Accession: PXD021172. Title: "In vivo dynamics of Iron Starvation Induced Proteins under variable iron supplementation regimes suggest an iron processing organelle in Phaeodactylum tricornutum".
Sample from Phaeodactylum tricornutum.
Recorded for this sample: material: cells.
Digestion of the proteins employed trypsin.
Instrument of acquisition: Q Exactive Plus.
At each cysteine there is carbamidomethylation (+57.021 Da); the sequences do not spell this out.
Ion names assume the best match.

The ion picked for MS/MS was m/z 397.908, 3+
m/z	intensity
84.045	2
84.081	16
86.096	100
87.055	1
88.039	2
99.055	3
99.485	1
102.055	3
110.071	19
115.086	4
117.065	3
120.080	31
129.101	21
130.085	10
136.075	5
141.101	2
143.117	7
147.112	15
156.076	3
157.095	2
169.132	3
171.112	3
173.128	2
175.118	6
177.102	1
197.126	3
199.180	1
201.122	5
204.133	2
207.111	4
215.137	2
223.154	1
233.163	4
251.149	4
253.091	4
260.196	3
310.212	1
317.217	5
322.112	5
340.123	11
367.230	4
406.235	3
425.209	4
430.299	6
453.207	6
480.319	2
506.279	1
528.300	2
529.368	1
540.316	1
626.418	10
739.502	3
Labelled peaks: 84.081 K-NH3 immonium, 86.096 L/I immonium, 88.039 D immonium, 110.071 H immonium, 129.101 y1-H2O, 130.085 y1-NH3, 143.117 int(LG-CO), 147.112 y1, 169.132 int(PV-CO), 171.112 int(LG), 173.128 a2, 197.126 int(PV), 201.122 b2, 223.154 int(HL-CO), 251.149 int(HL), 253.091 int(DH), 260.196 y2, 310.212 int(LPV), 317.217 y3, 322.112 int(SDH-H2O), 340.123 int(SDH), 367.230 int(PVLG), 425.209 a4, 430.299 y4, 453.207 b4, 529.368 y5, 626.418 y6, 739.502 y7
Peptide candidates: {"ISDHLPVLGIK": "secure, 99%"}
Molecular formula: C55H94N14O15
Share of listed intensity explained: 76%
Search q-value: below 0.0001
Observed mass: 1190.702 Da
Order not shown by the fragments: I1-S2, D3-H4